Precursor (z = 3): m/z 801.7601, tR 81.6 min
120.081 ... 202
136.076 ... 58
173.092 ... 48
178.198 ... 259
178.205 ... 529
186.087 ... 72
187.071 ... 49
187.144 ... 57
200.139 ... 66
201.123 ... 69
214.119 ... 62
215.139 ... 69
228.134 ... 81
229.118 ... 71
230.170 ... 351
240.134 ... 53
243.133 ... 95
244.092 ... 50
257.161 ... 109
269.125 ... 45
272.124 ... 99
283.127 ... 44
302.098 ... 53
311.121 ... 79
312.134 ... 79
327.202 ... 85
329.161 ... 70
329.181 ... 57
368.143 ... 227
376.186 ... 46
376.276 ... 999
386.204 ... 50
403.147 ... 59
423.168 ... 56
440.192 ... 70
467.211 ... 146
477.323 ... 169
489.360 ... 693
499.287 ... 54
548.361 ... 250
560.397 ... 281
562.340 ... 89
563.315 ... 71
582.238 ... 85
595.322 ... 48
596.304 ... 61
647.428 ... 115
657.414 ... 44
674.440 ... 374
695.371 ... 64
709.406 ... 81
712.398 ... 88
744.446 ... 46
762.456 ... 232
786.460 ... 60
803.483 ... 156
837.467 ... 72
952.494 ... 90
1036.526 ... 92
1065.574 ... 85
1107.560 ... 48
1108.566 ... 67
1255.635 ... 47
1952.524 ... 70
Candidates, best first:
1) GAGVTLNVLEMTADDLENALK[TMT6plex], 0.90
Matched intensity: 45%
Bond coverage: 9 of 20
Precursor neutral mass: 2402.258 Da
Assigned peaks:
y1	376.276
y2	489.360
y3	560.397
y4	674.440
y5	803.483
b3	186.087
b5	386.204
b6	499.287
b8	712.398
y4-NH3	657.414
y5-NH3	786.460
b7-H2O	595.322
b7-NH3	596.304
b8-NH3	695.371
internal AGV	228.134
internal ADD	302.098
internal LNV	327.202
internal TLN	329.181
internal TADD	403.147
intact tag	230.170

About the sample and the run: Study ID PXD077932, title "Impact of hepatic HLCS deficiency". The sample was taken from Mus musculus. Recorded for this sample: run type: fraction series; material: liver; genotype: Hlcs floxed; time: 24 h fasted; tmt mix: eGFP-injected control and iCre-injected Hlcs liver knockout; fraction: 13. enzyme=trypsin. Mass spectrometer Orbitrap Fusion Lumos, fragmentation HCD.